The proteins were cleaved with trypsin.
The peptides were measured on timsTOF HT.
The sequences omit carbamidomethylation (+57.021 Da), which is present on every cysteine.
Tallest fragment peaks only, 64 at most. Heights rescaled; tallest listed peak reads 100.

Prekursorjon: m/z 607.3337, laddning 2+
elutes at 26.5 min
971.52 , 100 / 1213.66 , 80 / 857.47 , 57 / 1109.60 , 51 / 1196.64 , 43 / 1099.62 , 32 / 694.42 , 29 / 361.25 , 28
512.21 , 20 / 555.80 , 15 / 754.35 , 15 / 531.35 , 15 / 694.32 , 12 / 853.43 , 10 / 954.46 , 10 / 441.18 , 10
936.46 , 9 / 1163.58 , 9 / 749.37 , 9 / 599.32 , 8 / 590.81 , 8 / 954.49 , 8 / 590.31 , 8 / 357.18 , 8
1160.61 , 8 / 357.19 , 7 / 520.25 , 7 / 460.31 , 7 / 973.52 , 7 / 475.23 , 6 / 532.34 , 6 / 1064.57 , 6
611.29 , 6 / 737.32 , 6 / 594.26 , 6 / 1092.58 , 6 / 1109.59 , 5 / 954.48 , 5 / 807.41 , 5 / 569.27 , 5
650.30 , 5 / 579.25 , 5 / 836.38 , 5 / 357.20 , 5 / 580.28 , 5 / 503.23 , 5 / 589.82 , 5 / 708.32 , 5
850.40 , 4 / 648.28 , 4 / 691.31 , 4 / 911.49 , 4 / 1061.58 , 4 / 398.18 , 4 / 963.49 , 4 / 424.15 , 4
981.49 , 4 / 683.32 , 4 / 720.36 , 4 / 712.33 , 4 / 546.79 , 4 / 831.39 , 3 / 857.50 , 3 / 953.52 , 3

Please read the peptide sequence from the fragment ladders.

The precursor is at m/z 607.3337, its charge is 2+, and its neutral mass is 1212.653 Da.

y ions: C-terminus first, starting mass water plus a proton (19.018):
y? 361.25: +342.23 = unidentified residues
y? 460.31: +99.06 = V
y? 531.35: +71.04 = A
y? 694.42: +163.07 = Y
y? 857.47: +163.05 = Y
y? 971.52: +114.05 = N
y? 1099.62: +128.10 = K
Interval from the last y ion to the full peptide (MH+): 114.04 = N

Stepping through the b ions from the N-terminus, beginning from a proton (1.007):
b? 357.19: +356.18 = unidentified residues
b? 520.25: +163.06 = Y
b? 683.32: +163.07 = Y
b? 754.35: +71.03 = A
b? 853.43: +99.08 = V
b? 954.46: +101.03 = T
Going from the last b ion to the whole peptide (MH+ minus water): 241.19 = maybe K + L/I; order not shown

Together the steps give NKNYYAVT<241.19>, with each open stretch written as its mass.

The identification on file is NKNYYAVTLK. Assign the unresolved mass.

LK accounts for the 241.19 gap (calc. 241.179).
Its calculated mass is 1212.650 Da, and the precursor gives 1212.653.

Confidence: 0.99
Peaks accounted for:
mz,ion
361.25,y3
460.31,y4
531.35,y5
694.42,y6
857.47,y7
971.52,y8
1099.62,y9
357.19,b3
520.25,b4
683.32,b5
754.35,b6
853.43,b7
954.46,b8
953.52,y8-18
954.49,y8-17
503.23,b4-17
737.32,b6-17
836.38,b7-17
936.46,b8-18
1213.66,precursor
441.18,internal-NYY
512.21,internal-NYYA
569.27,internal-KNYY